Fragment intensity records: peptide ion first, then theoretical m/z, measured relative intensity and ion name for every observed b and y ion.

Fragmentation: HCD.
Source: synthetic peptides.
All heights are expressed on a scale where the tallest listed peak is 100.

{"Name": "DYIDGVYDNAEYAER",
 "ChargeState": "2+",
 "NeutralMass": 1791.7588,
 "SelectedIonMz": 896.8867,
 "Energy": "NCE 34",
 "mass": [175.119, 1130.475, 852.385, 279.098, 1286.565, 967.412, 1401.592],
 "abundance": [100.0, 37.7, 35.2, 28.2, 23.4, 19.4, 19.3],
 "label": ["y1", "y9", "y7", "b2", "y11", "y8", "y12"]}

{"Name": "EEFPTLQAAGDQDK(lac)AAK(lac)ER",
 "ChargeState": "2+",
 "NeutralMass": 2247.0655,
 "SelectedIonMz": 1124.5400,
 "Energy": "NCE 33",
 "mass": [1403.676, 1089.553, 1261.602, 1332.639, 846.468, 259.092, 175.119, 646.352, 1531.735, 406.161, 575.315],
 "abundance": [100.0, 84.2, 80.8, 79.0, 71.3, 67.9, 47.5, 41.0, 40.5, 26.1, 23.8],
 "label": ["y12", "y8", "y10", "y11", "y6", "b2", "y1", "y5", "y13", "b3", "y4"]}

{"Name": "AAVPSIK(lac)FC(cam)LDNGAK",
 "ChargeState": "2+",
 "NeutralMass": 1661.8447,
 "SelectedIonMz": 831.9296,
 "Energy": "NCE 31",
 "mass": [242.150, 389.214, 143.081, 147.113, 617.325, 504.241, 218.150, 1159.618, 539.319, 339.203, 426.235, 796.411, 723.358, 739.435, 275.171, 523.771, 1274.645],
 "abundance": [100.0, 98.0, 85.2, 78.1, 39.5, 21.7, 17.7, 15.9, 14.1, 11.6, 11.3, 11.1, 11.0, 7.7, 7.3, 3.8, 3.8],
 "label": ["b3", "y4", "b2", "y1", "y6", "y5", "y2", "b10", "b6", "b4", "b5", "y14++", "b13++", "b7", "y3", "b9++", "b11"]}

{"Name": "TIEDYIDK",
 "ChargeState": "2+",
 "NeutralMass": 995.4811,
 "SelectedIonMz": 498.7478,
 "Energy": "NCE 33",
 "mass": [782.357, 262.140, 215.139, 538.287, 147.113, 375.224, 653.314, 895.441],
 "abundance": [100.0, 84.1, 61.6, 39.4, 36.6, 26.8, 25.6, 9.6],
 "label": ["y6", "y2", "b2", "y4", "y1", "y3", "y5", "y7"]}

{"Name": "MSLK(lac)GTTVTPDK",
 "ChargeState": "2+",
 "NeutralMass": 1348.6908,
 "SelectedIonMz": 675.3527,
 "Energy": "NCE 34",
 "mass": [818.425, 359.193, 460.240, 147.113, 1018.542, 219.080, 660.356, 262.140, 1131.626, 509.774, 761.404, 1218.658, 559.309, 332.164, 532.280, 566.316],
 "abundance": [100.0, 97.8, 48.7, 46.0, 39.9, 29.2, 16.1, 15.2, 13.9, 11.9, 11.3, 10.2, 8.1, 7.5, 6.0, 5.3],
 "label": ["y8", "y3", "y4", "y1", "y9", "b2", "y6", "y2", "y10", "y9++", "y7", "y11", "y5", "b3", "b4", "y10++"]}

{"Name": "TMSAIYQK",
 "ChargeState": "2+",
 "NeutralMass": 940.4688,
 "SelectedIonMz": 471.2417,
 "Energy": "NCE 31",
 "mass": [709.388, 147.113, 438.235, 233.095, 275.171, 551.319, 622.356, 320.127, 840.428, 391.165, 504.249],
 "abundance": [100.0, 43.7, 35.3, 29.2, 23.9, 19.7, 13.0, 6.9, 6.0, 3.6, 1.4],
 "label": ["y6", "y1", "y3", "b2", "y2", "y4", "y5", "b3", "y7", "b4", "b5"]}

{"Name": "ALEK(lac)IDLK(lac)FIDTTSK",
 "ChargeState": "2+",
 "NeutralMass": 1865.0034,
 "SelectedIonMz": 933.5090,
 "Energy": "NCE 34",
 "mass": [1239.647, 811.420, 1352.731, 551.267, 1011.536, 514.287, 185.128, 436.240, 1124.620, 664.351, 234.145, 335.193, 314.171, 1552.847, 627.371, 147.113, 742.398, 1681.889, 855.482],
 "abundance": [100.0, 60.0, 55.8, 48.8, 45.3, 45.3, 34.7, 32.3, 30.7, 28.2, 16.5, 14.8, 14.2, 13.3, 9.0, 8.0, 7.9, 3.7, 2.1],
 "label": ["y10", "y7", "y11", "y5", "y8", "b4", "b2", "y4", "y9", "y6", "y2", "y3", "b3", "y12", "b5", "y1", "b6", "y13", "b7"]}

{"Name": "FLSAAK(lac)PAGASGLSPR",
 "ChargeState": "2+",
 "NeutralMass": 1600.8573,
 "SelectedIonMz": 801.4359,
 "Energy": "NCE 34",
 "mass": [912.490, 1112.606, 1183.643, 1341.712, 744.400, 261.160, 348.192, 175.119, 490.266, 1254.680, 815.437, 419.229, 272.172, 456.749, 616.341, 687.378, 359.204, 556.807, 529.309, 690.382],
 "abundance": [100.0, 11.2, 10.9, 8.1, 4.8, 4.6, 4.5, 4.1, 3.6, 3.3, 3.0, 2.9, 2.4, 2.2, 2.1, 1.6, 1.6, 1.3, 1.2, 0.9],
 "label": ["y10", "y11", "y12", "y14", "y8", "b2", "b3", "y1", "b5", "y13", "y9", "b4", "y2", "y10++", "y6", "y7", "y3", "y11++", "y5", "b6"]}

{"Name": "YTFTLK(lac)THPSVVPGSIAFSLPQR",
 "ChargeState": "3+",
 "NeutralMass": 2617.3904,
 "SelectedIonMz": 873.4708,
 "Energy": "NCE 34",
 "mass": [1172.642, 818.452, 747.415, 1554.864, 400.230, 600.346, 1446.763, 175.119, 265.118, 1075.589, 1018.568, 586.825, 513.314, 1347.694, 1177.647, 1271.711, 931.536, 1064.541, 1104.113, 997.047, 1228.171, 1248.626, 1457.811, 636.359, 1370.779, 626.318, 846.465, 1792.970, 1691.923, 826.435, 513.234, 303.178],
 "abundance": [100.0, 64.5, 51.4, 48.9, 32.0, 29.1, 23.6, 18.1, 18.0, 16.5, 12.8, 12.2, 11.7, 11.6, 11.6, 11.2, 11.0, 8.0, 7.3, 4.2, 4.0, 3.9, 3.7, 3.4, 3.3, 2.7, 2.7, 2.7, 2.4, 2.4, 2.0, 1.5],
 "label": ["y11", "y7", "y6", "y15", "y3", "y5", "b12", "y1", "b2", "y10", "y9", "y11++", "y4", "b11", "y21++", "y12", "y8", "b8", "y20++", "y18++", "y22++", "b10", "y14", "y12++", "y13", "b5", "y16++", "y17", "y16", "b6", "b4", "y2"]}

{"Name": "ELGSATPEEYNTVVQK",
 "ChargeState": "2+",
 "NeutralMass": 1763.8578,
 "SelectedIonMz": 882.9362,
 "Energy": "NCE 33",
 "mass": [1206.600, 374.240, 1307.648, 243.134, 603.804, 688.399, 275.171, 147.113, 473.308, 980.505, 574.356, 851.462, 1109.547, 300.155, 1378.685, 387.187, 559.272, 914.410, 458.225, 1522.738],
 "abundance": [100.0, 21.6, 19.1, 18.2, 17.7, 15.1, 13.1, 12.6, 12.1, 11.7, 9.8, 8.8, 8.6, 7.6, 6.9, 6.8, 6.5, 6.3, 4.3, 3.9],
 "label": ["y10", "y3", "y11", "b2", "y10++", "y6", "y2", "y1", "y4", "y8", "y5", "y7", "y9", "b3", "y12", "b4", "b6", "b9", "b5", "y14"]}

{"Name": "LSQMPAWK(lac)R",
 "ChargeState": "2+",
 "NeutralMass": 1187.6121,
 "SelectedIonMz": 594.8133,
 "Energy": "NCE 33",
 "mass": [729.404, 860.445, 365.206, 175.119, 329.182, 988.503, 1075.535, 561.314, 632.351, 201.123, 375.235, 460.222, 430.726],
 "abundance": [100.0, 24.1, 11.0, 10.7, 10.6, 7.3, 6.9, 5.8, 5.5, 3.8, 3.3, 1.7, 1.3],
 "label": ["y5", "y6", "y5++", "y1", "b3", "y7", "y8", "y3", "y4", "b2", "y2", "b4", "y6++"]}

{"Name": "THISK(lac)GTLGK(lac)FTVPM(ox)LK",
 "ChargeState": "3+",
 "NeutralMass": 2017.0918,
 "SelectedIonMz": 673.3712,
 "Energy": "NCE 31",
 "mass": [504.285, 260.197, 851.470, 797.415, 704.401, 239.114, 147.113, 603.353, 352.198, 584.322, 639.346, 910.499, 967.521, 399.211, 1167.637, 1051.586, 439.230, 696.367, 526.296, 1221.691, 252.646, 407.232, 708.380, 426.238, 611.349, 320.177, 657.856, 1514.821, 302.180, 1379.760],
 "abundance": [100.0, 58.5, 57.5, 48.2, 39.6, 38.1, 26.7, 23.0, 22.7, 22.6, 17.6, 15.0, 14.0, 12.6, 10.0, 8.2, 7.2, 6.6, 6.0, 4.1, 3.8, 3.8, 3.7, 2.8, 1.8, 1.8, 1.0, 0.7, 0.7, 0.4],
 "label": ["y4", "y2", "y7", "b7", "y6", "b2", "y1", "y5", "b3", "b10++", "b5", "b8", "b9", "b7++", "b10", "y8", "b4", "b6", "y8++", "y10", "y4++", "y3", "b12++", "y7++", "y10++", "b5++", "b11++", "b13", "y5++", "y12"]}